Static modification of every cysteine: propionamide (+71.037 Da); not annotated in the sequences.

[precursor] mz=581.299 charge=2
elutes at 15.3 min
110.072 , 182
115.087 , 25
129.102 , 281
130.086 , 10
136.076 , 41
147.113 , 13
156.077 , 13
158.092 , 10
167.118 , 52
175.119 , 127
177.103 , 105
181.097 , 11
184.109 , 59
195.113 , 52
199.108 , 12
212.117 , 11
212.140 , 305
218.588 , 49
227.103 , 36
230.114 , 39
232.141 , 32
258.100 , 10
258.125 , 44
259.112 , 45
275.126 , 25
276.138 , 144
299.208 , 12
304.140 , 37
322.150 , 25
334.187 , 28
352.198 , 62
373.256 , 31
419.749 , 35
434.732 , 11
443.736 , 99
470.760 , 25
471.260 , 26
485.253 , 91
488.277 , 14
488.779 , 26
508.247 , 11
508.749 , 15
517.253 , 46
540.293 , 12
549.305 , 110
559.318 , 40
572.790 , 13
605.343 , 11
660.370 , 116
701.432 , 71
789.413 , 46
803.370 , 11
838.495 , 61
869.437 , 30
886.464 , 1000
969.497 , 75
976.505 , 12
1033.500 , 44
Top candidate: KM(+15.99)PETGEVVR - 99%
PTMs: oxidation on M2; Calculated mass: 1160.5860 Da; Intensity explained: 62%; Backbone bonds with an ion: 7 of 9; Observed mass: 1160.583 Da
Labelled peaks:
  158.092 y1-NH3
  175.119 y1
  199.108 int(PE-CO)
  212.140 b2-CH4SO
  227.103 int(PE)
  258.125 b2-H2O
  259.112 b2-NH3
  276.138 b2
  373.256 y3
  434.732 y8-H2O 2+
  443.736 y8 2+
  485.253 y9-CH4SO 2+
  508.247 y9-H2O 2+
  517.253 y9 2+
  549.305 p-CH4SO 2+
  559.318 y5
  572.790 p-NH3 2+
  660.370 y6
  789.413 y7
  869.437 y8-NH3
  886.464 y8
  969.497 y9-CH4SO
  1033.500 y9

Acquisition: The proteins underwent trypsin digestion. MS used: Q Exactive.